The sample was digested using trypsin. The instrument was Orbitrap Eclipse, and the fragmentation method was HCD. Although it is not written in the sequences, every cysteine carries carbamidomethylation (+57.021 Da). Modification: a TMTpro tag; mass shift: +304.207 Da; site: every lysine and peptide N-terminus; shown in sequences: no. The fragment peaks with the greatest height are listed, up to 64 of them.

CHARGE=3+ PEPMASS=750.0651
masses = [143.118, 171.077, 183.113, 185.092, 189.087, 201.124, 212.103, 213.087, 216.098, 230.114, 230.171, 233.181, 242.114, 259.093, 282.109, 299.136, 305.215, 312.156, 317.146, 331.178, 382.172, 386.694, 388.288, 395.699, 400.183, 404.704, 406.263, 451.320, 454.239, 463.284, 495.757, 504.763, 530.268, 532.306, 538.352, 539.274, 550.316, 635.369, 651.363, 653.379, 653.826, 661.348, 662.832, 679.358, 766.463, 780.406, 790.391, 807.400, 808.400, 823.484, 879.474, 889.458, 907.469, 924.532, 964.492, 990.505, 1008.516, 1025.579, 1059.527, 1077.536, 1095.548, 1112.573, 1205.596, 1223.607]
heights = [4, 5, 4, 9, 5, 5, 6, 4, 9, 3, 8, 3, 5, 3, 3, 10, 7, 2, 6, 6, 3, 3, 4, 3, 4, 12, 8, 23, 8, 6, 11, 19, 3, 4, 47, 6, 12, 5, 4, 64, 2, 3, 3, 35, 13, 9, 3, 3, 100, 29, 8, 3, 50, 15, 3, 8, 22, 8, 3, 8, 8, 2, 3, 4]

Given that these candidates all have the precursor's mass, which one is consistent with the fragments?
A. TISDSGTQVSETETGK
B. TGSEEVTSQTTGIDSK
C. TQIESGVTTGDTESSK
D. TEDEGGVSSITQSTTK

Result: B, TGSEEVTSQTTGIDSK.

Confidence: firm
Ions assigned: int(TS-H2O) at 171.077, int(VT-H2O) at 183.113, int(TS) at 189.087, int(VT) at 201.124, int(QT-H2O) at 212.103, int(SQ) at 216.098, int(QT) at 230.114, int(EE) at 259.093, int(TSQ-H2O) at 299.136, tag ion at 305.215, int(TSQ) at 317.146, b1 at 406.263, y1 at 451.320, b2 at 463.284, b3-H2O at 532.306, y2 at 538.352, b3 at 550.316, y3-H2O at 635.369, a4 at 651.363, y3 at 653.379, b4-H2O at 661.348, b4 at 679.358, y4 at 766.463, a5 at 780.406, b5-H2O at 790.391, b5 at 808.400, y5 at 823.484, a6 at 879.474, b6-H2O at 889.458, b6 at 907.469, y6 at 924.532, b7-H2O at 990.505, b7 at 1008.516, y7 at 1025.579, b8-H2O at 1077.536, b8 at 1095.548, b9-H2O at 1205.596, b9 at 1223.607